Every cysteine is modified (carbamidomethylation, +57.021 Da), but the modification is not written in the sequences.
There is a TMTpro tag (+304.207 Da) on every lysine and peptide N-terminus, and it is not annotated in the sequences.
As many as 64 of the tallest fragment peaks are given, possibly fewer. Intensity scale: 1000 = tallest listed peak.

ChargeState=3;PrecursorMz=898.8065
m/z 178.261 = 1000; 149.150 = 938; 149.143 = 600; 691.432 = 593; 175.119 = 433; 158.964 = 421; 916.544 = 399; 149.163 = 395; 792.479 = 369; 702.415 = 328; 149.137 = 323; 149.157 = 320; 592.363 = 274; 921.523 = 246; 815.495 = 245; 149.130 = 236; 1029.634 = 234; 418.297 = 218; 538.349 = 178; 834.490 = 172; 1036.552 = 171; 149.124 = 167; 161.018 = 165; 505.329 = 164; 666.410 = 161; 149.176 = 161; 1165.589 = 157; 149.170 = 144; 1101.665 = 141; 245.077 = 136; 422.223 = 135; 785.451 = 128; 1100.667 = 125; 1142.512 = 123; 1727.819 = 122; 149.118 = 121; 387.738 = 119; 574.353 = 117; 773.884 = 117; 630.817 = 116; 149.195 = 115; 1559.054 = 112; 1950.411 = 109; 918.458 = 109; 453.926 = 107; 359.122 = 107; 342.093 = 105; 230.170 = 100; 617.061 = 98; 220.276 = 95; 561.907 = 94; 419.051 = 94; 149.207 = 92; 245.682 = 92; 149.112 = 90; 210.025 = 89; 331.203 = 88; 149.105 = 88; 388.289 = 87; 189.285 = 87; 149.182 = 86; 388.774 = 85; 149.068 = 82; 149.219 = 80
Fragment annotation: 691.432 b4; 175.119 y1; 916.544 y8; 792.479 b5; 702.415 y6; 592.363 b3; 921.523 b6; 815.495 y7; 1029.634 y9; 418.297 b1; 1036.552 b7; 505.329 b2; 1165.589 b8; 1101.665 y10 13C; 1100.667 y10; 574.353 b3-18; 359.122 int(DQD)
Rank 1: LSSVTEDEDQDAALTIVTVLDR (secure, 99%)
Modified residues: only the fixed ones; Intensity explained: 33%; Protein: Caveolae-associated protein 4 (Cavin4, A2AMM0); Protein positions: 18-39; Taxon: Mus musculus; Measured neutral mass: 2693.398 Da; Order not shown by the fragments: D9-A12, V17-D21

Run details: Derived from Mus musculus. Experimental condition: material: heart. Cleavage enzyme: trypsin. Which instrument and fragmentation? Orbitrap Fusion Lumos and HCD.